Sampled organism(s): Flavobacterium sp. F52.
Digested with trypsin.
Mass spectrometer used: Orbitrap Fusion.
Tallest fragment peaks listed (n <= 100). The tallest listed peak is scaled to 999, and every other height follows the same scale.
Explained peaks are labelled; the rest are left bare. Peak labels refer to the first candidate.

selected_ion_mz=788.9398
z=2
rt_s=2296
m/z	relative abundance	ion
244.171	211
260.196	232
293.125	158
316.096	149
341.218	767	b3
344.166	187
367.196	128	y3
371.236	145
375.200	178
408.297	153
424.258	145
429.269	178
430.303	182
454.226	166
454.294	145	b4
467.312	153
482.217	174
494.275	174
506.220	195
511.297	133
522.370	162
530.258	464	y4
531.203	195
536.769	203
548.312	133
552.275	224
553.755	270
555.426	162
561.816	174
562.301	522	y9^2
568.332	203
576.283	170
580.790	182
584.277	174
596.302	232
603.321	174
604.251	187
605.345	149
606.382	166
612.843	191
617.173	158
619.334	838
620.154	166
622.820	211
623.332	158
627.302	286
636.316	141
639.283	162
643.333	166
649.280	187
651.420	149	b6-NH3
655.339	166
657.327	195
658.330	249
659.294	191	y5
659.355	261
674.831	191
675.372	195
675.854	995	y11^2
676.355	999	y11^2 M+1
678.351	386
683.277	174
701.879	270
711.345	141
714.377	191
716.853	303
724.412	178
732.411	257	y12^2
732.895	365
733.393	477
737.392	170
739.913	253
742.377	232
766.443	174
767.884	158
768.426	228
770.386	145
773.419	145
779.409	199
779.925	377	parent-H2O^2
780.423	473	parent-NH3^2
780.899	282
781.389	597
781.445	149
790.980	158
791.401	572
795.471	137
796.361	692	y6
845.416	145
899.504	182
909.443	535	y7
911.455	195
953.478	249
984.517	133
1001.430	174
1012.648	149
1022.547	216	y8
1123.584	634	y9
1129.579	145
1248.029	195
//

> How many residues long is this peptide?
Its length is 13 residues.

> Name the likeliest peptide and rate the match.
LLNITLLHEYGYK
Confidence in the match: 0.99

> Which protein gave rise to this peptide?
MerR family transcriptional regulator (NU08_3290, A0A444VVP8, Flavobacterium anhuiense), residues 55 to 67 (other genes whose proteins hold it: 1).

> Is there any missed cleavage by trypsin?
No site was missed.

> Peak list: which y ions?
y3, y4, y5, y6, y7, y8, y9, y11 and y12.

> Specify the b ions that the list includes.
b3 and b4.